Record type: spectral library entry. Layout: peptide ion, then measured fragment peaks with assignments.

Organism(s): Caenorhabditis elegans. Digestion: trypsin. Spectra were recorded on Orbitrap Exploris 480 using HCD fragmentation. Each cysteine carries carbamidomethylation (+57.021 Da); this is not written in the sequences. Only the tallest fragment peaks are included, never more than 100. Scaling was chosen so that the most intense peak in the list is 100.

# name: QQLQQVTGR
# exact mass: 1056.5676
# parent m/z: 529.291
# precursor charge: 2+
129.066	8.5
129.102	30.4
130.086	15.9
143.081	16.3
146.092	10.6
147.111	11.3
175.119	21.6 y1
183.075	15.6
185.092	15.5
200.103	21.2
203.102	18.1
232.140	18.4 y2
239.112	16.5 b2-H2O
240.097	25.8 b2-NH3
242.148	12.2 internal QL
244.091	11.4
257.124	10.3 b2
295.140	6.5
314.134	11.0
333.189	30.4 y3
336.680	8.3
353.181	12.3 b3-NH3
370.206	13.4 b3
387.209	7.5
430.237	40.6
432.257	21.7 y4
464.208	7.7
472.230	7.4
499.261	7.1
500.872	7.9
501.275	64.0
503.972	6.8
511.778	10.1
512.280	25.3
520.283	100.0 prec-H2O^2+
560.313	34.5 y5
614.363	18.2
671.344	16.3 y6-NH3
672.356	26.1
688.369	42.8 y6
689.361	13.9
728.406	27.2
801.456	49.8 y7
857.451	21.1
858.426	19.8
908.473	11.6
//
Match probability: 0.99

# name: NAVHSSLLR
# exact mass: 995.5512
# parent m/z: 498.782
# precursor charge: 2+
120.080	10.8
129.101	11.4
130.086	5.4
132.709	2.4
136.075	10.8
141.065	2.4
147.112	8.6
155.117	3.4
157.108	2.9 y1-H2O
158.091	29.3 a2
169.059	3.1 b2-NH3
175.118	19.0 y1
180.102	8.2
183.112	3.3 internal SL-H2O
186.086	35.7 b2
198.087	3.3
201.123	4.4 internal SL
219.115	8.9
225.097	3.6 internal HS
230.080	5.5
237.133	4.6 internal VH
247.109	2.3
248.160	6.8
255.108	7.1
267.144	3.5 b3-H2O
268.128	4.6 b3-NH3
283.101	11.5
285.155	15.1 b3
294.568	2.4
310.173	2.7
347.703	8.7 y6-H2O^2+
354.140	5.1
356.707	40.7 y6^2+
385.216	3.5
386.205	2.3
397.233	3.1 y7-H2O^2+
406.242	13.2 y7^2+
411.232	5.2
422.219	4.0
428.260	11.0
441.764	4.7 y8^2+
446.752	12.0
450.215	2.5
454.276	2.6
458.293	13.3
459.306	3.4
466.245	5.0
469.284	7.1
471.301	100.0
477.269	2.9
481.280	8.6
481.755	2.7
482.269	4.6
488.317	9.4 y4
490.266	6.1 prec-NH3^2+
490.774	6.8
493.243	4.5
504.278	3.0
525.262	4.9
546.263	5.6
569.327	2.8
575.348	41.3 y5
605.303	3.0
617.292	6.3
643.374	15.2
653.326	2.3
683.812	3.3
686.330	9.6
694.401	2.9 y6-H2O
695.387	3.6 y6-NH3
712.406	75.8 y6
734.376	3.0
735.374	6.9
752.359	7.7
769.337	6.3
811.471	14.6 y7
884.372	6.5
//
Match probability: 0.99

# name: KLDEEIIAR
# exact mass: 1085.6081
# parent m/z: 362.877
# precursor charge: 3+
120.063	2.7
120.080	28.0
129.101	21.5
130.049	3.2
130.086	3.7
136.075	3.8
137.396	2.3
140.082	2.4
147.112	7.5
157.133	3.0 internal IA-CO
158.091	5.6 y1-NH3
159.112	6.1
175.118	39.5 y1
180.105	2.3
180.123	7.2 y3^2+
184.736	2.3
185.128	4.7 internal IA
186.122	2.6
187.108	3.5
197.128	4.5
197.165	3.3
199.180	5.8
212.138	4.1
217.081	4.0 internal DE-CO
229.130	11.5 y2-NH3
230.150	4.1
233.164	17.9
242.185	3.8 b2
245.076	2.5 internal DE
246.155	55.6 y2
260.197	4.0
261.156	2.9
265.396	2.4
288.199	2.7
294.148	9.5
325.222	2.6
329.217	2.4 a3
339.198	2.5 b3-H2O
342.213	3.5 y3-NH3
353.220	3.6
356.109	2.9 internal DEE-H2O
357.212	7.1 b3
359.238	100.0 y3
374.119	6.9 internal DEE
393.219	3.6
400.254	10.5
407.265	2.8
408.264	3.6
464.253	16.0
468.246	7.6 b4-H2O
472.325	17.5 y4
473.322	3.4
486.252	12.9 b4
537.313	5.2
547.319	11.4
579.269	3.2
587.302	10.1 a5
596.308	2.8
597.286	8.7 b5-H2O
611.322	18.7
613.324	3.5
615.295	32.7 b5
623.336	3.9
624.339	27.5
700.381	4.7 a6
710.373	3.0 b6-H2O
728.382	9.4 b6
750.871	2.9
//
Match probability: 0.99

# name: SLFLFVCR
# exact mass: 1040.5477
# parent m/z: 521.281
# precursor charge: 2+
120.080	83.1 immonium F
120.090	5.5
173.127	100.0 a2
175.118	11.3 y1
185.358	4.4
196.643	3.8
201.122	42.7 b2
233.163	31.8 internal LF-CO
261.159	15.4 internal LF
303.168	5.1
318.123	8.3 y2-NH3
335.148	6.3 y2
348.191	19.0 b3
408.226	4.3 internal FLF
434.220	19.3 y3
515.313	5.9
581.283	83.7 y4
694.366	60.0 y5
816.442	3.9
841.436	70.8 y6
//
Match probability: 0.99